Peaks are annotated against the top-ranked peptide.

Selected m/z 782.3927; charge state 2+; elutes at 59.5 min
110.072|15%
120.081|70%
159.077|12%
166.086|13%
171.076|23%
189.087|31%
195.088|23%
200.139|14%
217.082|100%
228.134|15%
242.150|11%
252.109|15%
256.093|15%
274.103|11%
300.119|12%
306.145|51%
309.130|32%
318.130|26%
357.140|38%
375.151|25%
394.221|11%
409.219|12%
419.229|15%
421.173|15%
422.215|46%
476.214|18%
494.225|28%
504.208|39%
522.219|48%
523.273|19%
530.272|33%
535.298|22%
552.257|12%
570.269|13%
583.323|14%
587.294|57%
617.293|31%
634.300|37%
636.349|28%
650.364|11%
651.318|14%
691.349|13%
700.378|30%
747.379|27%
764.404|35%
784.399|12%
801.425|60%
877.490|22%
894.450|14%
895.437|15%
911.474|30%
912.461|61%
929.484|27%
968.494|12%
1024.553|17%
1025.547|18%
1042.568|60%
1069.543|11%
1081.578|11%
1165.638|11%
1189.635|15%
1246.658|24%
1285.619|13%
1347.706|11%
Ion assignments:
166.09  y1 +F
530.27  y4 +HNL
587.29  y5 +G
700.38  y6 +L
801.43  y7 +T
929.48  y8 +Q
1042.57  y9 +L
1189.64  y10 +F
1246.66  y11 +G
1347.71  y12 +T
217.08  b2 +TD
318.13  b3 +T
375.15  b4 +G
522.22  b5 +F
1285.62  b12
570.27  y5-NH3
784.40  y7-NH3
911.47  y8-H2O
912.46  y8-NH3
1024.55  y9-H2O
1025.55  y9-NH3
300.12  b3-H2O
357.14  b4-H2O
504.21  b5-H2O
617.29  b6-H2O
189.09  a2
494.23  a5
159.08  internal TG
195.09  internal GH
200.14  internal NL-CO
228.13  internal NL
242.15  internal LQ
252.11  internal HN
256.09  internal DTG-H2O
274.10  internal DTG
306.15  internal TGF
309.13  internal GHN
409.22  internal TLGH
419.23  internal TGFL
421.17  internal DTGF
422.22  internal LGHN
110.07  Imm-H
120.08  Imm-F
Shortlist: {"TDTGFLQTLGHNLF": "99%"}
Explained intensity: 77%; Backbone bonds with an ion: 11 of 13

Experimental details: The sample was prepared from Homo sapiens. The peptide ions were fragmented by HCD.